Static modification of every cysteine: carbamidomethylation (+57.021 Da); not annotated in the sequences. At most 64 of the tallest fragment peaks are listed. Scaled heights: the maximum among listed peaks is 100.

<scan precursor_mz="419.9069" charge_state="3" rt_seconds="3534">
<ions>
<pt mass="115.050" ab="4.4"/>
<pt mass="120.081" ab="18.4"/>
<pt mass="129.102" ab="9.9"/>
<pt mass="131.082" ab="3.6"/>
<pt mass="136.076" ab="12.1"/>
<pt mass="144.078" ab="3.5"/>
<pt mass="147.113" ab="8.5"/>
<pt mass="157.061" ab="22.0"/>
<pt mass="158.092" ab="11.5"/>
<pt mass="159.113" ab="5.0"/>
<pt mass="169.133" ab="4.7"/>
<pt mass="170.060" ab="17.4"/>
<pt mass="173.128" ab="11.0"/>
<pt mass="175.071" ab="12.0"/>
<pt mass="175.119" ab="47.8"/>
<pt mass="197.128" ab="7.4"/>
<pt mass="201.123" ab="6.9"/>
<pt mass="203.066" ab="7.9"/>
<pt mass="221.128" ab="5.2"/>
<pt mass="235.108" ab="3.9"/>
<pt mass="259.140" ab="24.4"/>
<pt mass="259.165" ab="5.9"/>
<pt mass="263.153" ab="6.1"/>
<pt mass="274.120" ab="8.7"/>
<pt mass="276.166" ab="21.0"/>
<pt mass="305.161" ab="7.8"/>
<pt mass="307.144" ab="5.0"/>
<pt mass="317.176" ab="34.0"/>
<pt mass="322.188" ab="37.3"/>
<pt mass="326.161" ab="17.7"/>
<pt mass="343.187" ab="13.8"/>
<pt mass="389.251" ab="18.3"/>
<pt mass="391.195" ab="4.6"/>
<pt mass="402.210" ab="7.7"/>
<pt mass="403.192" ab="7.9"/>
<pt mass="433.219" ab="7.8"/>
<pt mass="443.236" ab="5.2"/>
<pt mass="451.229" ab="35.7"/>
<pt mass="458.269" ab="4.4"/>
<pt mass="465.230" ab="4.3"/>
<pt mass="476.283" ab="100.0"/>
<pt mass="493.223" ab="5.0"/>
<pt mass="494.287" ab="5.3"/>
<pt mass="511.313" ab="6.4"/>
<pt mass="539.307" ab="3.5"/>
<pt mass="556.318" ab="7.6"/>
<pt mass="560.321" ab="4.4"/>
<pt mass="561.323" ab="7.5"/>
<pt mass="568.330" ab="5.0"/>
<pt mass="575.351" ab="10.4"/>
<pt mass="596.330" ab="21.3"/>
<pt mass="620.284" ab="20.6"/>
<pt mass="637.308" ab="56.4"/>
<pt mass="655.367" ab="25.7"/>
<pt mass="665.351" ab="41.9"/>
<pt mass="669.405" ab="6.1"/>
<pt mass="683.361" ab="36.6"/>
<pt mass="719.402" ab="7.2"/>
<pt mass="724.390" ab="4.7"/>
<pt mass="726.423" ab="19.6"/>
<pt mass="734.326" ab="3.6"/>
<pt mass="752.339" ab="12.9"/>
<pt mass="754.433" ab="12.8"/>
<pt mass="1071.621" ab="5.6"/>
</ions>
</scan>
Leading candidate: WRPVGSVSLTR (prob. 99%)
Modified residues: none; Elemental formula: C56H92N18O15; Calculated monoisotopic mass: 1256.6990 Da; Precursor mass error: -0.1 ppm; Intensity explained: 48%; Bonds covered: 9 of 10; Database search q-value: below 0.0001; Source protein: Dynein regulatory complex protein 1 (g.11809, A0A1B6H2U9); Order not shown by the fragments: P3-V4
Fragment assignments:
476.283: y4
175.119: y1
665.351: b6-18
683.361: b6
655.367: a6
259.140: y2-17
596.330: b5
276.166: y2
389.251: y3
326.161: b2-17
343.187: b2
158.092: y1-17
173.128: internal-SL-28
575.351: y5
197.128: internal-PV
719.402: y7
201.123: internal-SL
511.313: a4
1071.621: y10
169.133: internal-PV-28
458.269: y9^2+
539.307: b4

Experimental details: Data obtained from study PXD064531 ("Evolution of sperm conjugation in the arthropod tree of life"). Recorded for this sample: organism: Cuerna striata; material: spermatostyles (pooled from several males); extract: SDS-PAGE gel slice, in-gel tryptic digest; fraction: gel slice 2. The enzyme used for digestion was trypsin. Measurements were performed with Orbitrap Fusion Lumos as the instrument.